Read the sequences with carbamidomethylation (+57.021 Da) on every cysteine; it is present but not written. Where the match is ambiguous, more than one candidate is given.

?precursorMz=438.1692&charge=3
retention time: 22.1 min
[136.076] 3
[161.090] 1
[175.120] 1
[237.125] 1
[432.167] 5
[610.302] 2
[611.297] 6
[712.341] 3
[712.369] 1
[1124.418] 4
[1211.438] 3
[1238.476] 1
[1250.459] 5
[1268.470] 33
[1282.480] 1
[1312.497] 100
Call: TSYQSSSTEER plus a calcium ion in place of two protons (+37.947 Da), site not determined (40%)
Neutral mass: 1311.486 Da
Assigned peaks:
  175.120 y1 +R
  1124.418 y9
  1211.438 y10 +S
  161.090 a2
  432.167 p-H2O+++
  1312.497 p
  136.076 immonium Y

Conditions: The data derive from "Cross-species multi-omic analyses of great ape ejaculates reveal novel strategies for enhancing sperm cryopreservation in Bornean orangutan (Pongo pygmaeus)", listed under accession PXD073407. Species in the dataset: Pan troglodytes and Pongo pygmaeus. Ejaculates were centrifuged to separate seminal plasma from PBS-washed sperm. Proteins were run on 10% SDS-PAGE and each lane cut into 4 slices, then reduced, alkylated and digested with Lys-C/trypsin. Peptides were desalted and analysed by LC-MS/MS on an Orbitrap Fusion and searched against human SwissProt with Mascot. The sample: material: seminal plasma. Enzyme used for proteolysis: trypsin. Measured on Orbitrap Fusion.